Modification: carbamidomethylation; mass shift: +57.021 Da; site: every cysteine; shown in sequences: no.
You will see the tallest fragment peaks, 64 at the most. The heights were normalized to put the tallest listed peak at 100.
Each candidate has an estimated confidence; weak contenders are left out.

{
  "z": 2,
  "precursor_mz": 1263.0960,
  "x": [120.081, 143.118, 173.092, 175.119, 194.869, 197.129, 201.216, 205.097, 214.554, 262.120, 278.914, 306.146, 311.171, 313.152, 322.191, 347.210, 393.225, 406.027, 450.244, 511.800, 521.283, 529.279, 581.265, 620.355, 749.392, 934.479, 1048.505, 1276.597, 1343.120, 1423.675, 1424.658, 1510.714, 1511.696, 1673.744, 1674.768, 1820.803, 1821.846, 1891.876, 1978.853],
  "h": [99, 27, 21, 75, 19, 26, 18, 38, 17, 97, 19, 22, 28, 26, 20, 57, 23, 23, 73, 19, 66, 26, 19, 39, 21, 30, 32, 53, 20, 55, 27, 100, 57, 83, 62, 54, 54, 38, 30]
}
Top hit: FGGLTASAFYSFNNNGQEVAGAFR [99%]
Modified residues: none; Elemental formula: C114H161N31O35; Error: +0.1 ppm; Backbone bonds with an ion: 17 of 23; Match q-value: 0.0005; Protein: Porin (H16_A3402, Q0K6A1)
Marked peaks:
F immonium 120.081
internal TA 173.092
y1 175.119
b2 205.097
b3 262.120
internal SAF 306.146
y2 322.191
y3 393.225
y4 450.244
y5 521.283
b6-H2O 529.279
y6 620.355
y7 749.392
y9 934.479
y10 1048.505
y12 1276.597
y13 1423.675
y14 1510.714
y15 1673.744
y16 1820.803
y17 1891.876

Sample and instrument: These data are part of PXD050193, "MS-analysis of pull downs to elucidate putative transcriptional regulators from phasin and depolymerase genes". Source organism: Cupriavidus necator H16. Recorded for this sample: strain: Re2058/pCB113 (derived from H16); material: promoter pull-down eluate from crude protein extract; medium: mineral salts medium with canola oil and urea; treatment: promoter DNA pull-down. Peptides were generated by digestion with trypsin. The spectra were recorded on Q Exactive HF. Note that fragments of known charge are reported as if singly charged.